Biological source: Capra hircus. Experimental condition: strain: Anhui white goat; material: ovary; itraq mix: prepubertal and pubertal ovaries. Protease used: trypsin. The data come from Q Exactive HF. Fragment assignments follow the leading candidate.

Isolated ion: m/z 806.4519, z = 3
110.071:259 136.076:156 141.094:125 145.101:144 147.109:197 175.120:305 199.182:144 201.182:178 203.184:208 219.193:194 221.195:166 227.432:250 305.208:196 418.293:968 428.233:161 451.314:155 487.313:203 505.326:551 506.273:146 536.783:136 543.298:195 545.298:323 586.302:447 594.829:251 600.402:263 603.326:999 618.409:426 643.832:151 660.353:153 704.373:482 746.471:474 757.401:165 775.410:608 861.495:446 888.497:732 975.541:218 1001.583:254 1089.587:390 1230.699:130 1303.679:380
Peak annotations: 175.120 is y1 +R, 506.273 is y4 +PFS, 603.326 is y5 +P, 704.373 is y6 +T, 775.410 is y7 +A, 888.497 is y8 +L, 1001.583 is y9 +I, 418.293 is b1 +(+304.21)-L, 505.326 is b2 +S, 618.409 is b3 +I, 746.471 is b4 +Q, 861.495 is b5 +D, 975.541 is b6 +N, 1089.587 is b7 +N, 1303.679 is b9 +VD, 586.302 is y5-NH3, 757.401 is y7-H2O, 487.313 is b2-H2O, 600.402 is b3-H2O
Possible identities:
* (+304.21)-LSIQDNNVDLILATPPFSR | very high, 99%
Mods: an iTRAQ 8-plex tag on the N-terminus | Molecular formula: C101[13C]7H177N28[15N]O33 | Calculated mass: 2416.3269 Da | Error: +2.9 ppm | Explained intensity: 69% | Bonds covered: 15 of 18 | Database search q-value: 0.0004 | Order not fixed by the main ion series: V8-D9, P16-S18